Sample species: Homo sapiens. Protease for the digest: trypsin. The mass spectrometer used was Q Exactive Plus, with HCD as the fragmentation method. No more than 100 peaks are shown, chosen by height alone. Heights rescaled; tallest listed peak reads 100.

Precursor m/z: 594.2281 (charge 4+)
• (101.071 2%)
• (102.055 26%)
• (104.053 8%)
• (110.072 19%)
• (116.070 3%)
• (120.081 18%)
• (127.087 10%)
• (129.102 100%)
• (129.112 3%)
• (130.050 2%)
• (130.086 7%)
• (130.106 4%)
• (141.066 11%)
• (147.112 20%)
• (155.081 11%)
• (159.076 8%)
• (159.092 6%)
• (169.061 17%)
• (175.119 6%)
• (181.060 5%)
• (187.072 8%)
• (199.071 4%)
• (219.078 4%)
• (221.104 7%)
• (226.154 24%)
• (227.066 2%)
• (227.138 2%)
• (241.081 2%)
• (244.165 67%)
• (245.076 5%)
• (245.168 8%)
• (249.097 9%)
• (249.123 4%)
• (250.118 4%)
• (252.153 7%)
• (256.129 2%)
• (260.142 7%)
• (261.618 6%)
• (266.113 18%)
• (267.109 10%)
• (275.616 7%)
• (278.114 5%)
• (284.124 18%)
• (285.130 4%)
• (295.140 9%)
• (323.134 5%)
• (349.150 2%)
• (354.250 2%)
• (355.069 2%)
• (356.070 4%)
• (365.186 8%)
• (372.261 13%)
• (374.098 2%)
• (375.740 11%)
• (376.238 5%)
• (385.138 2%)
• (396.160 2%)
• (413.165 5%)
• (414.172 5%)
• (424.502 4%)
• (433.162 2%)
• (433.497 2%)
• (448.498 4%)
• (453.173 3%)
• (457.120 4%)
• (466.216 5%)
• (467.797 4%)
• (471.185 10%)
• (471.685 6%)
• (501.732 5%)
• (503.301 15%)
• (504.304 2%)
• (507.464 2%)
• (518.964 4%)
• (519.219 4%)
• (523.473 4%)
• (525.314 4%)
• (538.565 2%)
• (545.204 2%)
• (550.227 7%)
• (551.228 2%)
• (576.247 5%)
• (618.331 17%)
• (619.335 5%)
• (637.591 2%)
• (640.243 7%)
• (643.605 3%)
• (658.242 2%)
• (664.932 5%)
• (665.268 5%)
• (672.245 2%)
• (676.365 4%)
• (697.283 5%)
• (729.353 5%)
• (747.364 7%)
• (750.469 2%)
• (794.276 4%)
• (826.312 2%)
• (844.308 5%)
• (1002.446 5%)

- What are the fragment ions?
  {"147.112": "y1", "244.165": "y2", "372.261": "y3", "503.301": "y4", "252.153": "y4²⁺", "618.331": "y5", "747.364": "y6", "187.072": "b2", "284.124": "b3", "129.102": "y1-H2O", "130.086": "y1-NH3", "226.154": "y2-H2O", "227.138": "y2-NH3", "354.250": "y3-H2O", "729.353": "y6-H2O", "365.186": "y6-H2O²⁺", "466.216": "y8-H3PO4²⁺", "1002.446": "y9-H3PO4", "501.732": "y9-H3PO4²⁺", "697.283": "y12-H3PO4²⁺", "169.061": "b2-H2O", "266.113": "b3-H2O", "323.134": "b4-H2O", "102.055": "a1", "159.076": "a2", "256.129": "a3", "127.087": "internal GP-CO", "155.081": "internal GP", "219.078": "internal M(+15.99)A", "227.066": "internal ED-H2O", "245.076": "internal ED", "249.097": "internal EH-H2O", "260.142": "internal MK", "267.109": "internal EH", "413.165": "internal PGEE", "453.173": "internal GEEH", "550.227": "internal PGEEH", "104.053": "M immonium", "110.072": "H immonium", "120.081": "F immonium", "245.168": "y2 13C", "285.130": "b3 13C", "504.304": "y4 13C", "551.228": "internal PGEEH 13C", "619.335": "y5 13C"}

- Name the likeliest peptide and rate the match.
  EGPGEEHFEDM(+15.99)AS(+79.97)DEDMKPK 99%

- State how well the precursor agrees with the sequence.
  The expected m/z is 594.2276, making the error +0.8 ppm.

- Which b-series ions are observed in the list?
  b2 and b3.

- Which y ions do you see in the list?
  y1, y2, y3, y4, y5 and y6.

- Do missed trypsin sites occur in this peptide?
  No.